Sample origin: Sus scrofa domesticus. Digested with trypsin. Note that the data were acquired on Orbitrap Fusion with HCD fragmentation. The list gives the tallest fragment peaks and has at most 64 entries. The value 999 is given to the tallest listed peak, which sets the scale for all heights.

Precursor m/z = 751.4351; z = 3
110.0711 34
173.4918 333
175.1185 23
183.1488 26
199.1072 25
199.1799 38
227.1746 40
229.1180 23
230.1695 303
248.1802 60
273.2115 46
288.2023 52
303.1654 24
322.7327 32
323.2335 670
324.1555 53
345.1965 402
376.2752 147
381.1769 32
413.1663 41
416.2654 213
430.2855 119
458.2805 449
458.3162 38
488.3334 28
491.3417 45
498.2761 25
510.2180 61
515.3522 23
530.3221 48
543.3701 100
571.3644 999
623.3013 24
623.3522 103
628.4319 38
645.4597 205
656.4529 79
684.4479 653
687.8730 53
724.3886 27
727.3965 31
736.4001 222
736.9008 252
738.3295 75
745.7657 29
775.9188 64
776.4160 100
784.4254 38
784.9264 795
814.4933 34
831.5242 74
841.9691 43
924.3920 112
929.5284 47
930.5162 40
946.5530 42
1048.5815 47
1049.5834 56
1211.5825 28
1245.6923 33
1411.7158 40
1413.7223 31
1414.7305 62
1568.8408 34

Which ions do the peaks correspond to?
571.3644 b(3)+; 784.9264 y(12)++; 323.2335 y(3)++; 684.4479 b(4)+; 458.2805 b(2)+; 345.1965 b(1)+; 230.1695 intact tag; 736.9008 y(11)++ M+1; 736.4001 y(11)++; 416.2654 y(5)++; 645.4597 y(3)+; 376.2752 y(1)+; 430.2855 a(2)+; 623.3522 y(9)++; 776.4160 y(12)-NH3++; 543.3701 a(3)+; 656.4529 a(4)+; 831.5242 y(5)+; 775.9188 y(12)-H2O++; 510.2180 internal PPEGE; 324.1555 internal PPE; 687.8730 y(10)++; 530.3221 y(7)++; 929.5284 y(6)-NH3+; 946.5530 y(6)+; 413.1663 internal PEGE; 227.1746 internal IL; 628.4319 y(3)-NH3+; 199.1799 internal IL-CO; 1568.8408 y(12)+; 814.4933 y(5)-NH3+; 1245.6923 y(9)+; 381.1769 internal PPEG; 727.3965 y(11)-H2O++; 623.3013 internal PPEGEL; 229.1180 internal LD; 515.3522 y(2)-NH3+

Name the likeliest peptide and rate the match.
(tmt)-DILIPPEGELDADLRK(tmt)
Confidence: secure, 99%